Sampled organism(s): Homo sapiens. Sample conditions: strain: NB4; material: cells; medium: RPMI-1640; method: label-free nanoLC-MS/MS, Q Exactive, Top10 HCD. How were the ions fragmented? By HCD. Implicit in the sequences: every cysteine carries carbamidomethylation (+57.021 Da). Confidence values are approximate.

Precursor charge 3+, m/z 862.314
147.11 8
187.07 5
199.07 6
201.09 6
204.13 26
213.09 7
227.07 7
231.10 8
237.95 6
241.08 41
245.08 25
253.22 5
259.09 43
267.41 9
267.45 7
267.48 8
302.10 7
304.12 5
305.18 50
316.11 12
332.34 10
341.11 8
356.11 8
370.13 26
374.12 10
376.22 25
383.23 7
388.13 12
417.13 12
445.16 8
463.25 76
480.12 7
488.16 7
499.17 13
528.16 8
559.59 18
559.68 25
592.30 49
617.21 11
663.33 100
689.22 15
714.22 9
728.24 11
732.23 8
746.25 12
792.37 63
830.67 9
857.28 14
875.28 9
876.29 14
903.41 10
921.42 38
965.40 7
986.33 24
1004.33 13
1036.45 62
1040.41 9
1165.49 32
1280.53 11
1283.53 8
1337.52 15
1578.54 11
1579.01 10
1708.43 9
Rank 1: EEEEGDGEEEDGDEDEEAESATGK (confidence 99%)
PTMs: none | Calculated monoisotopic mass: 2583.9216 Da | Intensity explained: 78% | Bonds covered: 19 of 23 | Species: Homo sapiens | Neutral mass: 2583.920 Da
Labelled peaks: 147.11 y1; 187.07 int EG; 201.09 int EA; 204.13 y2; 227.07 int ED-H2O; 231.10 a2; 241.08 b2-H2O; 245.08 int ED; 259.09 b2; 302.10 int EGD; 305.18 y3; 316.11 int EEG; 370.13 b3-H2O; 374.12 int EED; 376.22 y4; 388.13 b3; 417.13 int EDGD; 445.16 int EEEG; 463.25 y5; 499.17 b4-H2O; 592.30 y6; 663.33 y7; 689.22 b6; 728.24 b7-H2O; 746.25 b7; 792.37 y8; 857.28 b8-H2O; 875.28 b8; 903.41 y9-H2O; 921.42 y9; 986.33 b9-H2O; 1004.33 b9; 1036.45 y10; 1165.49 y11; 1280.53 y12; 1337.52 y13